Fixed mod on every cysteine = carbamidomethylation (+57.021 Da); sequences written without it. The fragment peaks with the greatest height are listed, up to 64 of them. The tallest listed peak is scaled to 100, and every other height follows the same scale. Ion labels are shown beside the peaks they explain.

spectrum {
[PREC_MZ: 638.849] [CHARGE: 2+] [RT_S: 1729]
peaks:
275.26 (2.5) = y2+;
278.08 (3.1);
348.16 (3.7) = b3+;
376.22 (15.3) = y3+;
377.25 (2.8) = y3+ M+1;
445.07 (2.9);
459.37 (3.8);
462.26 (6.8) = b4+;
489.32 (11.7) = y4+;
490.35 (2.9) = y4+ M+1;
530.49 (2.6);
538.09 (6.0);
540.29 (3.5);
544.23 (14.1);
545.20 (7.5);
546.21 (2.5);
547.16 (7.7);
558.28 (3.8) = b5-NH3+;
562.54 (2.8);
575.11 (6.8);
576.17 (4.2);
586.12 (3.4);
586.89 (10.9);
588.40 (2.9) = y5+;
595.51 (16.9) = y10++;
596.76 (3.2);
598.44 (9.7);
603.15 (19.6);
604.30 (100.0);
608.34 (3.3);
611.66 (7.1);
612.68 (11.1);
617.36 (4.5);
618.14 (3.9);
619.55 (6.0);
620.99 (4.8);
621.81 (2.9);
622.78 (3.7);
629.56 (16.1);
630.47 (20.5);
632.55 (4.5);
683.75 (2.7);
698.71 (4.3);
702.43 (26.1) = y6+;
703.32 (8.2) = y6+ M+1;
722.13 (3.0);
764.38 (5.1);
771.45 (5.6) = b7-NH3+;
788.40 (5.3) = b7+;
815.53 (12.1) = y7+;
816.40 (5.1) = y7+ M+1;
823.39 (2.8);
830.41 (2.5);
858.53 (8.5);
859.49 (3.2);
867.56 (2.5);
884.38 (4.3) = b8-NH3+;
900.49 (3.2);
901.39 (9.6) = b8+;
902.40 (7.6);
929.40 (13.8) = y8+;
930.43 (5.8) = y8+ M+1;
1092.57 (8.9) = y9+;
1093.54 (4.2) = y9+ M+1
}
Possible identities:
1. SPYNLNVLTQK 99%
Formula: C57H93N15O18
Theoretical neutral mass: 1275.6823 Da
Intensity explained: 34%
Bonds covered: 9 of 10
Observed mass: 1275.683 Da
Order not shown by the fragments: Q10-K11

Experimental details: Sample source (organism): Eubacterium limosum. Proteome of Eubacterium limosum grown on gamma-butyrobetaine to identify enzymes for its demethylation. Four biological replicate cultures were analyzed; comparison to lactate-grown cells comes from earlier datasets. Cells lysed (RIPA, urea/thiourea), TCA precipitated, reduced, alkylated, trypsin digested; online 2D LC (high-pH C18 in 8 fractions, then low-pH C18) on Orbitrap Fusion, data-dependent MS/MS. Recorded for this sample: strain: ATCC 8486; genome: CP019962.1; material: cells; treatment: gamma-butyrobetaine as growth substrate; dose: 50 mM; medium: defined anaerobic low salt medium. Proteolysis was carried out with trypsin. The measurements were made on Orbitrap Fusion. Fragment masses are of low resolution, good to about 0.5 m/z.